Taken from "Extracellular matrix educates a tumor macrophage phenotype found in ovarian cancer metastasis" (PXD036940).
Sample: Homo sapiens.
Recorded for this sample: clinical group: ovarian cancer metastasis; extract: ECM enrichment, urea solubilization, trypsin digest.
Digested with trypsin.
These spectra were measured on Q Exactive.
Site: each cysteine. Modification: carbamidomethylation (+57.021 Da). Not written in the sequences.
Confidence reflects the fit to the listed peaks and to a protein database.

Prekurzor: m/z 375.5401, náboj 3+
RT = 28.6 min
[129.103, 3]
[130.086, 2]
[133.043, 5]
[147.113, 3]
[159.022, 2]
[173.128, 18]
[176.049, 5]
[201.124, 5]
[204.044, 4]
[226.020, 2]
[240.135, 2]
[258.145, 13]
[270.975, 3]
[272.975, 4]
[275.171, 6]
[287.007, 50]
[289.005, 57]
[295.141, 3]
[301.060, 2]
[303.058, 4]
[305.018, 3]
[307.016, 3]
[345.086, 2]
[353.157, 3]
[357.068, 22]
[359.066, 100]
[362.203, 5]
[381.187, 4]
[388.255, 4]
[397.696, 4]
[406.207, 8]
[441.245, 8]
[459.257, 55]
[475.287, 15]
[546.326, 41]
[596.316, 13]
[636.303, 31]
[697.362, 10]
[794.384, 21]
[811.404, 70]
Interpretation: LSINTHPSQK
Chance of being right: 99%
Other contenders: none
PTMs: none
Molecular formula: C48H81N15O16
Matched intensity: 40%
Cleavages seen: 8 of 9
Protein's organism: Homo sapiens
Precursor neutral mass: 1123.598 Da
Order not shown by the fragments: L1-S2
Ion assignments: y1 at 147.113 | y2 at 275.171 | y3 at 362.203 | y4 at 459.257 | y5 at 596.316 | y6 at 697.362 | y7 at 811.404 | y7 2+ at 406.207 | b2 at 201.124 | y1-H2O at 129.103 | y1-NH3 at 130.086 | y2-NH3 at 258.145 | y4-H2O at 441.245 | y7-NH3 at 794.384 | y7-NH3 2+ at 397.696 | a2 at 173.128 | internal-NTH at 353.157